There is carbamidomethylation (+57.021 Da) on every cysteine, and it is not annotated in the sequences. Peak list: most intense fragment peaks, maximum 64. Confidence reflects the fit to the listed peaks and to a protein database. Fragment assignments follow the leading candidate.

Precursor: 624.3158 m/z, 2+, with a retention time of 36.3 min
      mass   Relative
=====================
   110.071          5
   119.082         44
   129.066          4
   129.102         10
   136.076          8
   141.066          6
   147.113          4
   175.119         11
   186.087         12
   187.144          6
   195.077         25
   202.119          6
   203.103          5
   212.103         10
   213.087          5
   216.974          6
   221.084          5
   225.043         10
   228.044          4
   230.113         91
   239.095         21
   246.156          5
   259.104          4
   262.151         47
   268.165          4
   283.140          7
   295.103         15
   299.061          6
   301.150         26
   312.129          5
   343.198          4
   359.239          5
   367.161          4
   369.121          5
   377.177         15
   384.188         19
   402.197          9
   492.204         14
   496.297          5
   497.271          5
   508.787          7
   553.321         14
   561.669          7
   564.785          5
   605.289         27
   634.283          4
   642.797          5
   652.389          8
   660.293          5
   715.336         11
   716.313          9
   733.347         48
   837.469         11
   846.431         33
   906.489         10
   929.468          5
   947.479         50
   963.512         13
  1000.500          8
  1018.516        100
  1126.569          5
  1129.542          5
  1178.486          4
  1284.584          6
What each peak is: y1 (175.119), a2 (202.119), b2-H2O (212.103), b2-NH3 (213.087), b2 (230.113), y2 (262.151), b3-H2O (283.140), b3 (301.150), int TIQ (343.198), y3 (377.177), b4-H2O (384.188), b4 (402.197), y4 (492.204), b5-H2O (497.271), y10-H2O²⁺ (564.785), y5 (605.289), y6-H2O (715.336), y6 (733.347), y7 (846.431), y8-H2O (929.468), y8 (947.479), y9-H2O (1000.500), y9 (1018.516), y10-NH3 (1129.542)
Likeliest peptide: TQATIQLDDSR
How sure: 99%
Modified residues: none
Elemental formula: C50H86N16O21
Theoretical neutral mass: 1246.6153 Da
Mass error: +1.4 ppm
Share of listed intensity explained: 62%
Bonds covered: 9 of 10
Protein: Phospho-2-dehydro-3-deoxyheptonate aldolase (A0A0F7SXN0)
Measured neutral mass: 1246.617 Da
Residues the ladder does not order: T1-Q2

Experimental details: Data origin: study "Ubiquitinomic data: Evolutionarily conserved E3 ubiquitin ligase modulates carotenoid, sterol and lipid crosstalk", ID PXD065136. The sample comes from Phaffia rhodozyma. Recorded for this sample: strain: CBS 6938; material: cells; time: 12 h culture; extract: K-ε-GG ubiquitin remnant peptide enrichment. The proteins had been digested by trypsin. Data were collected with HCD fragmentation on Q Exactive HF-X.